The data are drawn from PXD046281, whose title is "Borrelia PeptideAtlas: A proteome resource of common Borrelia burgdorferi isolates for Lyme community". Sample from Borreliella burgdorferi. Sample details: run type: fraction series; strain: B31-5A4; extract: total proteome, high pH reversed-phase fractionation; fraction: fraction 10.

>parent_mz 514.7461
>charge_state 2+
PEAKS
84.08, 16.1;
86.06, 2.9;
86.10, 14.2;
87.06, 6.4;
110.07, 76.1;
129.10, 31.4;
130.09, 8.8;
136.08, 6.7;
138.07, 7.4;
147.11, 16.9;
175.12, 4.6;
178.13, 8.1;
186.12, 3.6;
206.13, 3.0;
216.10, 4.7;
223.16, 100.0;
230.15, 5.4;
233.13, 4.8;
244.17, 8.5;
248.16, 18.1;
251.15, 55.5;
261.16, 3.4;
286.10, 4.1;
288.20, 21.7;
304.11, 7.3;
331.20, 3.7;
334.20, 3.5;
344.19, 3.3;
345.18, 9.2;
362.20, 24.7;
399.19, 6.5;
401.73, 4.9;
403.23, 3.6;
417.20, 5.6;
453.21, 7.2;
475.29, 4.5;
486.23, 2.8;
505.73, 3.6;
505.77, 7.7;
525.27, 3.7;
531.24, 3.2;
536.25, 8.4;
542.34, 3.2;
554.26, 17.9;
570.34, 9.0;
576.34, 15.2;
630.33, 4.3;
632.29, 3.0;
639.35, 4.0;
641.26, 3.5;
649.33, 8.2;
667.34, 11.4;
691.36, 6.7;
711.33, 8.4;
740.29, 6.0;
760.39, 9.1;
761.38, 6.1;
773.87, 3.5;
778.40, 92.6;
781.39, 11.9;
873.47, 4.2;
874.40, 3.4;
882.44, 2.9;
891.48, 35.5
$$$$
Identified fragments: none
Top candidate: no peptide assigned